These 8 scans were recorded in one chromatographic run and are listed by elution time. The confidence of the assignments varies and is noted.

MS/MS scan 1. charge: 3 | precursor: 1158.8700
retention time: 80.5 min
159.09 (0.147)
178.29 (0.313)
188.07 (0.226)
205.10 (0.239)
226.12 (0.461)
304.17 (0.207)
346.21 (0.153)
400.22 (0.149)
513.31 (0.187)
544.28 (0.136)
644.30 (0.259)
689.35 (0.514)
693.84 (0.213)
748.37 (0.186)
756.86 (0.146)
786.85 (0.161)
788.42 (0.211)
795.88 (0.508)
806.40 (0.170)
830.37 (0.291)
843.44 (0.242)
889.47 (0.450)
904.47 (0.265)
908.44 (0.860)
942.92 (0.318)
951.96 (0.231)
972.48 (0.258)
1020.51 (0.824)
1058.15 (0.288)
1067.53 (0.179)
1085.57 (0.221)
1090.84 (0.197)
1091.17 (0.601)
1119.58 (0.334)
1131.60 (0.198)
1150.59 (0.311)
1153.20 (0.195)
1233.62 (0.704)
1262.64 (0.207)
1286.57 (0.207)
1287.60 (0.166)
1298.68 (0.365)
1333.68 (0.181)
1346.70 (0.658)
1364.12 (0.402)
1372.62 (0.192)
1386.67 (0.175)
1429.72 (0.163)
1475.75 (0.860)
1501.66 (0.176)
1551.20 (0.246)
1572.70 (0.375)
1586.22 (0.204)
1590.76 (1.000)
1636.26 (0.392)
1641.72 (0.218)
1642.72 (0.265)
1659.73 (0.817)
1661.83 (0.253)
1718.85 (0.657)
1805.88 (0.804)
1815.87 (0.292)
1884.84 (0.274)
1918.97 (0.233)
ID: GNWQLVMHNYEEASPQPC[+57.0215]AMNLRPFEAVW
Estimated probability: 90%
Other possibilities: none close
Identified fragments:
159.09 (0.147) immonium W
178.29 (0.313) ?
188.07 (0.226) ?
205.10 (0.239) y(1)
226.12 (0.461) internal-PQ
304.17 (0.207) y(2)
346.21 (0.153) ?
400.22 (0.149) ?
513.31 (0.187) ?
544.28 (0.136) internal-PFEAV
644.30 (0.259) ?
689.35 (0.514) ?
693.84 (0.213) ?
748.37 (0.186) y(6)
756.86 (0.146) ?
786.85 (0.161) b(13)++
788.42 (0.211) ?
795.88 (0.508) y(13)++
806.40 (0.170) ?
830.37 (0.291) b(14)++
843.44 (0.242) ?
889.47 (0.450) ?
904.47 (0.265) y(7)
908.44 (0.860) y(15)++
942.92 (0.318) b(16)++
951.96 (0.231) y(16)++
972.48 (0.258) ?
1020.51 (0.824) ?
1058.15 (0.288) ?
1067.53 (0.179) ?
1085.57 (0.221) ?
1090.84 (0.197) ?
1091.17 (0.601) ?
1119.58 (0.334) ?
1131.60 (0.198) y(9)
1150.59 (0.311) ?
1153.20 (0.195) precursor-NH3+++
1233.62 (0.704) ?
1262.64 (0.207) y(10)
1286.57 (0.207) ?
1287.60 (0.166) ?
1298.68 (0.365) ?
1333.68 (0.181) y(11)
1346.70 (0.658) ?
1364.12 (0.402) b(23)++
1372.62 (0.192) b(11)
1386.67 (0.175) ?
1429.72 (0.163) ?
1475.75 (0.860) ?
1501.66 (0.176) b(12)
1551.20 (0.246) ?
1572.70 (0.375) b(13)
1586.22 (0.204) b(27)++
1590.76 (1.000) y(13)
1636.26 (0.392) ?
1641.72 (0.218) b(14)-H2O
1642.72 (0.265) b(14)-H2O 13C
1659.73 (0.817) b(14)
1661.83 (0.253) ?
1718.85 (0.657) ?
1805.88 (0.804) ?
1815.87 (0.292) y(15)
1884.84 (0.274) b(16)
1918.97 (0.233) ?

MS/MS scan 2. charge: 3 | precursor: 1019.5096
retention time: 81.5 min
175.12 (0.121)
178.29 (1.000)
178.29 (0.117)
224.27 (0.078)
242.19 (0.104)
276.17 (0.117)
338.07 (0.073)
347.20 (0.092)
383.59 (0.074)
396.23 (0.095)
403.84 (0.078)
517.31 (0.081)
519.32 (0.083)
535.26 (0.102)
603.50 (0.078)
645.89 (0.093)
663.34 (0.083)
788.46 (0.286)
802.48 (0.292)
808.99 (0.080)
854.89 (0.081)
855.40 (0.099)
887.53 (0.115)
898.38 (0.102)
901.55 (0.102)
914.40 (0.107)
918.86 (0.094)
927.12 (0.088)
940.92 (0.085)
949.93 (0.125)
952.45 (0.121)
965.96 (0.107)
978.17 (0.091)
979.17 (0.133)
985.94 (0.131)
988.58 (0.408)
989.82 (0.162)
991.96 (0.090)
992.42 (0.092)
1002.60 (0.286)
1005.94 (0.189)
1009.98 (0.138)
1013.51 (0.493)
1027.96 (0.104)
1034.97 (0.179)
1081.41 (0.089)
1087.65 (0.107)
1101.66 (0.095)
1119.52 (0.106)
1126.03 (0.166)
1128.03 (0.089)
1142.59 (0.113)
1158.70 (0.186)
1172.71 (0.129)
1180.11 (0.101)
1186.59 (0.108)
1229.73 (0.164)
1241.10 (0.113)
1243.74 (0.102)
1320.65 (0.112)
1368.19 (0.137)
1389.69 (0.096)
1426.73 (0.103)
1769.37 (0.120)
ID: YRNE[+14.0157]IC[+57.0215]SFNDDIQGTAAVTVGTLIAASR
Estimated probability: 15%
Other possibilities: YR[+14.0157]NEIC[+57.0215]SFNDDIQGTAAVTVGTLIAASR (5%); YRNEIC[+57.0215]SFND[+14.0157]DIQGTAAVTVGTLIAASR (5%); YRNEIC[+57.0215]SFNDD[+14.0157]IQGTAAVTVGTLIAASR (5%)
The doubt is over which residue is modified.
Identified fragments under the best match:
175.12 (0.121) y(1)
178.29 (1.000) ?
178.29 (0.117) ?
224.27 (0.078) ?
242.19 (0.104) ?
276.17 (0.117) ?
338.07 (0.073) ?
347.20 (0.092) ?
383.59 (0.074) ?
396.23 (0.095) ?
403.84 (0.078) ?
517.31 (0.081) y(5)
519.32 (0.083) ?
535.26 (0.102) ?
603.50 (0.078) ?
645.89 (0.093) ?
663.34 (0.083) ?
788.46 (0.286) y(8)
802.48 (0.292) ?
808.99 (0.080) ?
854.89 (0.081) ?
855.40 (0.099) ?
887.53 (0.115) y(9)
898.38 (0.102) ?
901.55 (0.102) ?
914.40 (0.107) b(15)++
918.86 (0.094) ?
927.12 (0.088) ?
940.92 (0.085) b(16)-H2O++
949.93 (0.125) b(16)++
952.45 (0.121) ?
965.96 (0.107) ?
978.17 (0.091) ?
979.17 (0.133) ?
985.94 (0.131) ?
988.58 (0.408) y(10)
989.82 (0.162) ?
991.96 (0.090) ?
992.42 (0.092) ?
1002.60 (0.286) ?
1005.94 (0.189) ?
1009.98 (0.138) ?
1013.51 (0.493) precursor-H2O+++
1027.96 (0.104) ?
1034.97 (0.179) b(18)++
1081.41 (0.089) ?
1087.65 (0.107) y(11)
1101.66 (0.095) ?
1119.52 (0.106) ?
1126.03 (0.166) b(20)-H2O++
1128.03 (0.089) ?
1142.59 (0.113) ?
1158.70 (0.186) y(12)
1172.71 (0.129) ?
1180.11 (0.101) ?
1186.59 (0.108) ?
1229.73 (0.164) y(13)
1241.10 (0.113) ?
1243.74 (0.102) ?
1320.65 (0.112) ?
1368.19 (0.137) ?
1389.69 (0.096) ?
1426.73 (0.103) ?
1769.37 (0.120) ?

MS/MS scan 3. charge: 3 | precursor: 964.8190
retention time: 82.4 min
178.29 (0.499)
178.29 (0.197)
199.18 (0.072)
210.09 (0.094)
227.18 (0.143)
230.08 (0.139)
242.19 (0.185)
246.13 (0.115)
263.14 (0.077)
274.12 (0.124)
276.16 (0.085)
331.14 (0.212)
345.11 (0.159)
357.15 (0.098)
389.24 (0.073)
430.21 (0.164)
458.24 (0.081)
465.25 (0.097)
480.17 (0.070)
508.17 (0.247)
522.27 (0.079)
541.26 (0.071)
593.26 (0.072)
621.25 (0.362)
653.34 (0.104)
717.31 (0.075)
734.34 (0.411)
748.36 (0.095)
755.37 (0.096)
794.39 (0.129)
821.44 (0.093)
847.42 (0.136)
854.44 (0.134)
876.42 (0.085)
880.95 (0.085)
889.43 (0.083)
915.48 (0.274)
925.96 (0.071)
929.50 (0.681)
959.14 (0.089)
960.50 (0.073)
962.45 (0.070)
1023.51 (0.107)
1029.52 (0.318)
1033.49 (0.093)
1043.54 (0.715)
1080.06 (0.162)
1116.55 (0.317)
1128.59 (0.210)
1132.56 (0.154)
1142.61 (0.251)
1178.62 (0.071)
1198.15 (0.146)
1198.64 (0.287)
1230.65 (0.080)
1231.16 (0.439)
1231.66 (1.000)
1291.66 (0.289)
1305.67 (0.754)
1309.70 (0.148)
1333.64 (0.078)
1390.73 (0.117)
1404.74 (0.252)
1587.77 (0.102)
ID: no peptide assigned

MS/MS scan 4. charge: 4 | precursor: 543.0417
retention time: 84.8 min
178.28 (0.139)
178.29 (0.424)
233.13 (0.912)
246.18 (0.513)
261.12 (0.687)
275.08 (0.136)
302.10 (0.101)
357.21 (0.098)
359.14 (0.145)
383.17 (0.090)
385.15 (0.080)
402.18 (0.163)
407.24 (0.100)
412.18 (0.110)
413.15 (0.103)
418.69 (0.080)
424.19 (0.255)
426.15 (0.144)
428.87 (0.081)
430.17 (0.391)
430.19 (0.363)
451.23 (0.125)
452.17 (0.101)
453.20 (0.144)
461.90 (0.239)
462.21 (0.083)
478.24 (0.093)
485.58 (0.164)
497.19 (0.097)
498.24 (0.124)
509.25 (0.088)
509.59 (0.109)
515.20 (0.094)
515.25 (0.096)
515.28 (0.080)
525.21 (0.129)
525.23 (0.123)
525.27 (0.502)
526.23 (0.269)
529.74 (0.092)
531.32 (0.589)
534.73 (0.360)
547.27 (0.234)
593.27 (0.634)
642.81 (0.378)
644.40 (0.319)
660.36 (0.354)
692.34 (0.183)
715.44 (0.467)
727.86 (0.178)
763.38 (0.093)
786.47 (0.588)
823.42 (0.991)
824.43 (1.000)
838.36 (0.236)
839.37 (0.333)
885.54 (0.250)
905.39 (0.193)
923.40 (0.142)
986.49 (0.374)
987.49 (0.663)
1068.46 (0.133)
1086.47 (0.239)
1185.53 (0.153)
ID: HHFEVDASYVVVAALGE[+14.0157]LAK
Estimated probability: 85%
Other possibilities: none close
Identified fragments:
178.28 (0.139) ?
178.29 (0.424) ?
233.13 (0.912) ?
246.18 (0.513) ?
261.12 (0.687) ?
275.08 (0.136) ?
302.10 (0.101) ?
357.21 (0.098) ?
359.14 (0.145) ?
383.17 (0.090) b(6)++
385.15 (0.080) ?
402.18 (0.163) ?
407.24 (0.100) ?
412.18 (0.110) ?
413.15 (0.103) ?
418.69 (0.080) b(7)++
424.19 (0.255) ?
426.15 (0.144) ?
428.87 (0.081) b(11)+++
430.17 (0.391) ?
430.19 (0.363) ?
451.23 (0.125) ?
452.17 (0.101) ?
453.20 (0.144) b(8)-H2O++
461.90 (0.239) b(12)+++
462.21 (0.083) b(8)++
478.24 (0.093) ?
485.58 (0.164) b(13)+++
497.19 (0.097) ?
498.24 (0.124) ?
509.25 (0.088) b(14)+++
509.59 (0.109) b(14)+++ 13C
515.20 (0.094) ?
515.25 (0.096) ?
515.28 (0.080) ?
525.21 (0.129) ?
525.23 (0.123) ?
525.27 (0.502) ?
526.23 (0.269) ?
529.74 (0.092) ?
531.32 (0.589) y(5)
534.73 (0.360) b(9)-H2O++
547.27 (0.234) ?
593.27 (0.634) b(10)++
642.81 (0.378) b(11)++
644.40 (0.319) y(6)
660.36 (0.354) ?
692.34 (0.183) b(12)++
715.44 (0.467) y(7)
727.86 (0.178) b(13)++
763.38 (0.093) b(14)++
786.47 (0.588) y(8)
823.42 (0.991) ?
824.43 (1.000) ?
838.36 (0.236) ?
839.37 (0.333) ?
885.54 (0.250) y(9)
905.39 (0.193) b(8)-H2O
923.40 (0.142) b(8)
986.49 (0.374) ?
987.49 (0.663) ?
1068.46 (0.133) b(9)-H2O
1086.47 (0.239) b(9)
1185.53 (0.153) b(10)

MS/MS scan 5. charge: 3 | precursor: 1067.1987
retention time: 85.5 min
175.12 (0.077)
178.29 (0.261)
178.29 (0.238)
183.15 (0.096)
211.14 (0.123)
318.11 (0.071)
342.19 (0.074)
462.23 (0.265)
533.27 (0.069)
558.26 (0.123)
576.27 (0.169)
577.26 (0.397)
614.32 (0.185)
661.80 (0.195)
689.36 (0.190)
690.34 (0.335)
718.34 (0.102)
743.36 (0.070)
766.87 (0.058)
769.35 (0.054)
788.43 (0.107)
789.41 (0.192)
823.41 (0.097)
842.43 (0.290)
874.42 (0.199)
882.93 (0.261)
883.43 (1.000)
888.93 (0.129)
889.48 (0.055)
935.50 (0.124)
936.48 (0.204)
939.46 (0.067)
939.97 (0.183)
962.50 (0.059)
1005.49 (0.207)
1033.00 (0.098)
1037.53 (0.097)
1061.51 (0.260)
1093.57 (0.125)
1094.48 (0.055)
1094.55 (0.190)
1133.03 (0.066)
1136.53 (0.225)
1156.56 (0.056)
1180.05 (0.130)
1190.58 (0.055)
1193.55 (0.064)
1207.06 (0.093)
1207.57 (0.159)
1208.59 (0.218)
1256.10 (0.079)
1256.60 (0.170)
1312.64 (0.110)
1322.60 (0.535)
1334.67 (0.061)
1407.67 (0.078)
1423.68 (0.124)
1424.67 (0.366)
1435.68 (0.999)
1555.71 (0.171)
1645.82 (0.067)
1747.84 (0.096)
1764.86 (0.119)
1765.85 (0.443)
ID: KHEIISEAEAEVAEIQ[+0.9840]EQFQSGLVTAGER
Estimated probability: 15%
Other possibilities: KHEIISEAEAEVAEIQEQFQ[+0.9840]SGLVTAGER (15%); KHEIISEAEAEVAEIQEQ[+0.9840]FQSGLVTAGER (10%)
The doubt is over which residue is modified.
Identified fragments under the best match:
175.12 (0.077) y(1)
178.29 (0.261) ?
178.29 (0.238) ?
183.15 (0.096) ?
211.14 (0.123) ?
318.11 (0.071) ?
342.19 (0.074) ?
462.23 (0.265) ?
533.27 (0.069) y(5)
558.26 (0.123) ?
576.27 (0.169) ?
577.26 (0.397) ?
614.32 (0.185) y(6)-H2O
661.80 (0.195) ?
689.36 (0.190) ?
690.34 (0.335) ?
718.34 (0.102) ?
743.36 (0.070) ?
766.87 (0.058) y(14)-H2O++
769.35 (0.054) ?
788.43 (0.107) ?
789.41 (0.192) ?
823.41 (0.097) y(15)-H2O++
842.43 (0.290) ?
874.42 (0.199) ?
882.93 (0.261) ?
883.43 (1.000) ?
888.93 (0.129) ?
889.48 (0.055) y(9)
935.50 (0.124) ?
936.48 (0.204) ?
939.46 (0.067) ?
939.97 (0.183) ?
962.50 (0.059) ?
1005.49 (0.207) ?
1033.00 (0.098) ?
1037.53 (0.097) b(9)
1061.51 (0.260) precursor-NH3+++
1093.57 (0.125) ?
1094.48 (0.055) ?
1094.55 (0.190) ?
1133.03 (0.066) ?
1136.53 (0.225) ?
1156.56 (0.056) ?
1180.05 (0.130) ?
1190.58 (0.055) b(21)-H2O++
1193.55 (0.064) ?
1207.06 (0.093) ?
1207.57 (0.159) ?
1208.59 (0.218) ?
1256.10 (0.079) ?
1256.60 (0.170) ?
1312.64 (0.110) ?
1322.60 (0.535) ?
1334.67 (0.061) ?
1407.67 (0.078) ?
1423.68 (0.124) ?
1424.67 (0.366) ?
1435.68 (0.999) ?
1555.71 (0.171) ?
1645.82 (0.067) y(15)-H2O
1747.84 (0.096) ?
1764.86 (0.119) ?
1765.85 (0.443) ?

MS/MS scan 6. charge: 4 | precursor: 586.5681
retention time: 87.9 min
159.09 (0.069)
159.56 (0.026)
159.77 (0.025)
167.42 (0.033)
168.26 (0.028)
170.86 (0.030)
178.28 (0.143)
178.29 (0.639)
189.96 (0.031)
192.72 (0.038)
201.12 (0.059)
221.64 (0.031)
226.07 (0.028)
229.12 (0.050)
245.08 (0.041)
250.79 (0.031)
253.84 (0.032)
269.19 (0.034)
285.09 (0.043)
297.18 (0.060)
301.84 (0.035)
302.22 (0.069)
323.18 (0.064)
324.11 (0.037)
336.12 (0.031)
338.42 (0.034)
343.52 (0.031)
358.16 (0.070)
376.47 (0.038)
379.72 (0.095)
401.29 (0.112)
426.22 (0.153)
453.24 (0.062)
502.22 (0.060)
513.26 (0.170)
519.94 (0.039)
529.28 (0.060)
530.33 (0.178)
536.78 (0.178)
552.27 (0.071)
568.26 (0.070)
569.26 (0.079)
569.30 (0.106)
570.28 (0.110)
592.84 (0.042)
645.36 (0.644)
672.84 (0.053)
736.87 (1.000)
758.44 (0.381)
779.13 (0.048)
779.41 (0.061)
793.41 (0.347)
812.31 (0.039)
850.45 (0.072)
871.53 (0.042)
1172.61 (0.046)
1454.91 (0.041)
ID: KMVEREEAVVWDILDEVIR[+14.0157]
Estimated probability: 80%
Other possibilities: KMVEREEAVVWDILDE[+14.0157]VIR (5%)
The doubt is over which residue is modified.
Identified fragments under the best match:
159.09 (0.069) immonium W
159.56 (0.026) ?
159.77 (0.025) ?
167.42 (0.033) ?
168.26 (0.028) ?
170.86 (0.030) ?
178.28 (0.143) ?
178.29 (0.639) ?
189.96 (0.031) ?
192.72 (0.038) ?
201.12 (0.059) internal-VE-CO
221.64 (0.031) ?
226.07 (0.028) ?
229.12 (0.050) internal-VE
245.08 (0.041) internal-DE
250.79 (0.031) ?
253.84 (0.032) ?
269.19 (0.034) ?
285.09 (0.043) ?
297.18 (0.060) ?
301.84 (0.035) ?
302.22 (0.069) y(2)
323.18 (0.064) y(5)++
324.11 (0.037) ?
336.12 (0.031) ?
338.42 (0.034) ?
343.52 (0.031) ?
358.16 (0.070) internal-LDE
376.47 (0.038) ?
379.72 (0.095) y(6)++
401.29 (0.112) y(3)
426.22 (0.153) ?
453.24 (0.062) b(11)+++
502.22 (0.060) ?
513.26 (0.170) ?
519.94 (0.039) ?
529.28 (0.060) b(13)+++
530.33 (0.178) y(4)
536.78 (0.178) b(9)++
552.27 (0.071) ?
568.26 (0.070) ?
569.26 (0.079) ?
569.30 (0.106) ?
570.28 (0.110) ?
592.84 (0.042) ?
645.36 (0.644) y(5)
672.84 (0.053) ?
736.87 (1.000) b(12)++
758.44 (0.381) y(6)
779.13 (0.048) ?
779.41 (0.061) ?
793.41 (0.347) b(13)++
812.31 (0.039) ?
850.45 (0.072) y(14)++
871.53 (0.042) y(7)
1172.61 (0.046) ?
1454.91 (0.041) ?

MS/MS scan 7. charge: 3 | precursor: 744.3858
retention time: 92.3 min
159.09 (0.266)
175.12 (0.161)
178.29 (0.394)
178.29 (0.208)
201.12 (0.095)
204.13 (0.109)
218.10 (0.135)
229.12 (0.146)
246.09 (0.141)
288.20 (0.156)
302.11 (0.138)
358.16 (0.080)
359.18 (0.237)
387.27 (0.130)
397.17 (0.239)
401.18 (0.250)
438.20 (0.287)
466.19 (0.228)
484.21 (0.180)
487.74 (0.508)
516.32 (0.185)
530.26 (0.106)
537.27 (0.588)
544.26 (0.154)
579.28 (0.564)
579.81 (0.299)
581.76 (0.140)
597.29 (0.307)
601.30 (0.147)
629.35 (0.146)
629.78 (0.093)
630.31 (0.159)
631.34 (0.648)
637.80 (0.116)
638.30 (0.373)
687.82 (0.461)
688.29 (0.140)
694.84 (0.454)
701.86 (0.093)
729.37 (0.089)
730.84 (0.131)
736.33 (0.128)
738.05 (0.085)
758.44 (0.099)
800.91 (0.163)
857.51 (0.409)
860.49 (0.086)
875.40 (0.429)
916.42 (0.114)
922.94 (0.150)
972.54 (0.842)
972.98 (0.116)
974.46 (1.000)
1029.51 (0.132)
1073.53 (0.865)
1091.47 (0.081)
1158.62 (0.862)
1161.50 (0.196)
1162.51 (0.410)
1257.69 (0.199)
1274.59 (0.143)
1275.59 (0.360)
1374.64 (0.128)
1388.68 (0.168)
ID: M[+15.9949]VE[+14.0157]REEAVVWDILDEVIR
Estimated probability: 25%
Other possibilities: M[+15.9949]VERE[+14.0157]EAVVWDILDEVIR (25%); M[+15.9949]VEREE[+14.0157]AVVWDILDEVIR (25%); M[+15.9949]VER[+14.0157]EEAVVWDILDEVIR (10%)
The doubt is over which residue is modified.
Identified fragments under the best match:
159.09 (0.266) immonium W
175.12 (0.161) y(1)
178.29 (0.394) ?
178.29 (0.208) ?
201.12 (0.095) internal-DI-CO
204.13 (0.109) ?
218.10 (0.135) ?
229.12 (0.146) internal-DI
246.09 (0.141) ?
288.20 (0.156) y(2)
302.11 (0.138) internal-WD
358.16 (0.080) internal-LDE
359.18 (0.237) ?
387.27 (0.130) y(3)
397.17 (0.239) ?
401.18 (0.250) internal-VWD
438.20 (0.287) b(7)++
466.19 (0.228) ?
484.21 (0.180) ?
487.74 (0.508) b(8)++
516.32 (0.185) y(4)
530.26 (0.106) ?
537.27 (0.588) b(9)++
544.26 (0.154) ?
579.28 (0.564) ?
579.81 (0.299) y(9)++
581.76 (0.140) ?
597.29 (0.307) ?
601.30 (0.147) ?
629.35 (0.146) y(10)++
629.78 (0.093) ?
630.31 (0.159) b(10)++
631.34 (0.648) y(5)
637.80 (0.116) ?
638.30 (0.373) ?
687.82 (0.461) b(11)++
688.29 (0.140) ?
694.84 (0.454) ?
701.86 (0.093) ?
729.37 (0.089) ?
730.84 (0.131) ?
736.33 (0.128) ?
738.05 (0.085) ?
758.44 (0.099) ?
800.91 (0.163) b(13)++
857.51 (0.409) y(7)
860.49 (0.086) ?
875.40 (0.429) b(7)
916.42 (0.114) ?
922.94 (0.150) b(15)++
972.54 (0.842) y(8)
972.98 (0.116) ?
974.46 (1.000) b(8)
1029.51 (0.132) ?
1073.53 (0.865) b(9)
1091.47 (0.081) ?
1158.62 (0.862) y(9)
1161.50 (0.196) ?
1162.51 (0.410) ?
1257.69 (0.199) y(10)
1274.59 (0.143) ?
1275.59 (0.360) ?
1374.64 (0.128) b(11)
1388.68 (0.168) ?

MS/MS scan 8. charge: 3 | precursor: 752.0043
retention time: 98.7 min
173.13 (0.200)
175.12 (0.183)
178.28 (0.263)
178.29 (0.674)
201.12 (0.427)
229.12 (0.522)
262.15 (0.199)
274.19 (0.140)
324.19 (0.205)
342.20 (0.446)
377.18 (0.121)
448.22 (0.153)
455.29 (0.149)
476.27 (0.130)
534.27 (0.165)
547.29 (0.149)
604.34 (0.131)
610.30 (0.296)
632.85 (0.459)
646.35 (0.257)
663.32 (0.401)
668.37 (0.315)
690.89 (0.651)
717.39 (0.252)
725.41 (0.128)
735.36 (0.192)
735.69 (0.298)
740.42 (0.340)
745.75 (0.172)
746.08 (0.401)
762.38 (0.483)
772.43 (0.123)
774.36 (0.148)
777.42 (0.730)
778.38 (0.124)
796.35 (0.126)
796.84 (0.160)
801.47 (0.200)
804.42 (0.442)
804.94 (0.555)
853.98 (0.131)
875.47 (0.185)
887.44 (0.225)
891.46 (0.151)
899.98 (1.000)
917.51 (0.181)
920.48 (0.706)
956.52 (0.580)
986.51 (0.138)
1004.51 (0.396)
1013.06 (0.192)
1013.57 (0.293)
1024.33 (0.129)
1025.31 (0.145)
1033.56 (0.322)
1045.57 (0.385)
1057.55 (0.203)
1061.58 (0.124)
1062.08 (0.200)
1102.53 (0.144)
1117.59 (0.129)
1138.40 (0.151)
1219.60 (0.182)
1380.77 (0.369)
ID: not identified

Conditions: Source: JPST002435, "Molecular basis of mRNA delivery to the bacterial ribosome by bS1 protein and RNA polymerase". Sample: Escherichia coli. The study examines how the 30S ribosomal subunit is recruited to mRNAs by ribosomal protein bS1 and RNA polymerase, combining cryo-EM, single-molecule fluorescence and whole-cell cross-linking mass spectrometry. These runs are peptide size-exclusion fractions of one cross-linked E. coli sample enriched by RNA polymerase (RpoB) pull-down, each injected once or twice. Sample details: fraction: peptide SEC fraction 7. Cleavage enzyme: trypsin. MS/MS on Orbitrap Fusion Lumos, fragmentation by HCD.